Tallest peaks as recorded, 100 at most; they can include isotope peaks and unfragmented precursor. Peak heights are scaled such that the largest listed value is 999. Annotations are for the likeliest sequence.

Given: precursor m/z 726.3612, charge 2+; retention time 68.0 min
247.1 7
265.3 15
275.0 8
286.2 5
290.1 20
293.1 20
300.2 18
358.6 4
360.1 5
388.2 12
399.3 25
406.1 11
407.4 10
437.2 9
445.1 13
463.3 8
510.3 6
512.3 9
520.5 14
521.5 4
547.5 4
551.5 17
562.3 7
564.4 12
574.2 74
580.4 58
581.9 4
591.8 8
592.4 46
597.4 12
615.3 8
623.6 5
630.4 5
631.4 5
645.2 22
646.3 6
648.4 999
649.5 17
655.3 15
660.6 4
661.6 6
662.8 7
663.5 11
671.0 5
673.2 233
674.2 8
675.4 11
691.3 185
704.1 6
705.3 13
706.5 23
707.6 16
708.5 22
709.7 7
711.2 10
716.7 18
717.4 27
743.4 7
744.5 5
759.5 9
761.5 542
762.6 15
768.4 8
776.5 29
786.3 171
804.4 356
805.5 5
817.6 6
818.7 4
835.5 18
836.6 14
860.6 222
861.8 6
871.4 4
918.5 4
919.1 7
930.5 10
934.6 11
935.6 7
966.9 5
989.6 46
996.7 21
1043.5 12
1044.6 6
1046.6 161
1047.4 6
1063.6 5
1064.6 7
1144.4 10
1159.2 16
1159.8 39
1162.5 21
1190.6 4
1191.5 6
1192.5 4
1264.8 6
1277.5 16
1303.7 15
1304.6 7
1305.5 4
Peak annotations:
- 290.1: y2
- 293.1: b2
- 574.2: b5-H2O
- 580.4: y10++
- 592.4: b5
- 648.4: y5
- 649.5: y5 M+1
- 673.2: b6-H2O
- 674.2: b6-H2O M+1
- 691.3: b6
- 717.4: parent-H2O++
- 761.5: y6
- 762.6: y6 M+1
- 776.5: a7
- 786.3: b7-H2O
- 804.4: b7
- 805.5: b7 M+1
- 860.6: y7
- 989.6: y8
- 1046.6: y9
- 1047.4: y9 M+1
- 1159.8: y10
- 1162.5: b10
Matches:
1. EYLGEVLPNFDR (confident)
Formula: C66H98N16O21 | Monoisotopic mass: 1450.7092 Da | Precursor error: -1.0 ppm | Backbone bonds with an ion: 7 of 11 | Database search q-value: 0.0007 | Order taken from the database: E1-Y2, P8-F10, D11-R12

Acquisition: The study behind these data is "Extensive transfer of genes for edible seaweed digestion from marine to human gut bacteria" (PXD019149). Material from Bacteroides thetaiotaomicron was analysed. Sample conditions: strain: 3731. Proteolysis: trypsin. Spectra were acquired by CID fragmentation; the instrument was LTQ Orbitrap Classic. Fragment masses are of low resolution, good to about 0.5 m/z.